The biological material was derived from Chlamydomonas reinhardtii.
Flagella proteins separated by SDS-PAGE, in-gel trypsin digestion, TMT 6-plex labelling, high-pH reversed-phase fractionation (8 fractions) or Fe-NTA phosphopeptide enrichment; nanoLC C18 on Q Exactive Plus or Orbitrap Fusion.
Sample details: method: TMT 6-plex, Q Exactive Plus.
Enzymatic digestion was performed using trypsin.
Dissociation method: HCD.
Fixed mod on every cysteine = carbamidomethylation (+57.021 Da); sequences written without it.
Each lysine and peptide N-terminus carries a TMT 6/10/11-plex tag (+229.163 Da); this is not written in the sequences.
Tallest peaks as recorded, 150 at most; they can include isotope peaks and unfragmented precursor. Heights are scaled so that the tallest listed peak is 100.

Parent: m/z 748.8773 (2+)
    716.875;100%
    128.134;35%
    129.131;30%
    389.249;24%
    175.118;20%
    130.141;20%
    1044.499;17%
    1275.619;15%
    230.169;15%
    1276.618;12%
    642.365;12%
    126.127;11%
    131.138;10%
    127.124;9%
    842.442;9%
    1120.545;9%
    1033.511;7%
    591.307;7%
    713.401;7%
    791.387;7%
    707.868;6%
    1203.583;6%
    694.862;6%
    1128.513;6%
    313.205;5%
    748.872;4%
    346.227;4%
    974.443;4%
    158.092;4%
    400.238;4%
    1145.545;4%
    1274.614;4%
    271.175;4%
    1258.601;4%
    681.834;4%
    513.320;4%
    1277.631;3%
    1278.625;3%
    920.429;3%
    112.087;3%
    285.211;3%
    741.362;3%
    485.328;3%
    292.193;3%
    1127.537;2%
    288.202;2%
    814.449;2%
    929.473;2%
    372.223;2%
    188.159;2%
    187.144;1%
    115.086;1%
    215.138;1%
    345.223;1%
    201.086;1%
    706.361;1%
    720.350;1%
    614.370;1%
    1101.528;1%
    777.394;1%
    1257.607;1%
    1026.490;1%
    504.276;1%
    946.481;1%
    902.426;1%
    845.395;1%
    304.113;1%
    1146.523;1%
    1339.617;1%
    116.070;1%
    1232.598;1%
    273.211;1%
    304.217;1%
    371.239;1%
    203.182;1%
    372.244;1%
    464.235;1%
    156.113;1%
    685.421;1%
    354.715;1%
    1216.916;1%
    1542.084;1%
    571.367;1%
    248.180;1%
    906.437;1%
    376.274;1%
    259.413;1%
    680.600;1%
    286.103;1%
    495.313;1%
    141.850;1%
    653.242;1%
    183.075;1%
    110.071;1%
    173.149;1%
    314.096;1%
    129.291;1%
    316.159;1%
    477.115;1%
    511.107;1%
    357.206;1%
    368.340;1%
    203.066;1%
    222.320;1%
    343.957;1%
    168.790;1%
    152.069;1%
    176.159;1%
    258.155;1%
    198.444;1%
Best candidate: M(+15.99)SLEAESDTLR
Confidence: confident
PTMs: oxidation on M1 | Formula: C58[13C]4H106N15[15N]O24S | Calculated monoisotopic mass: 1495.7391 Da | Precursor mass error: +0.6 ppm | Backbone bonds with an ion: 10 of 10 | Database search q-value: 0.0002 | Taxon: Chlamydomonas reinhardtii | Measured neutral mass: 1495.740 Da | Residues the ladder does not order: none
Assigned peaks: 175.118: y1 | 288.202: y2 | 389.249: y3 | 504.276: y4 | 591.307: y5 | 720.350: y6 | 791.387: y7 | 920.429: y8 | 1033.511: y9 | 1120.545: y10 | 464.235: b2 | 706.361: b4 | 777.394: b5 | 906.437: b6 | 158.092: y1-NH3 | 271.175: y2-NH3 | 371.239: y3-H2O | 372.223: y3-NH3 | 902.426: y8-H2O | 400.238: b2-CH4SO | 513.320: b3-CH4SO | 642.365: b4-CH4SO | 713.401: b5-CH4SO | 842.442: b6-CH4SO | 929.473: b7-CH4SO | 1044.499: b8-CH4SO | 1145.545: b9-CH4SO | 716.875: p-CH4SO(2+) | 748.872: p(2+) | 286.103: int SDT-H2O | 304.113: int SDT | 112.087: R-NH3 immonium | 230.169: intact tag | 126.127: tag reporter | 127.124: tag reporter | 128.134: tag reporter | 129.131: tag reporter | 130.141: tag reporter | 131.138: tag reporter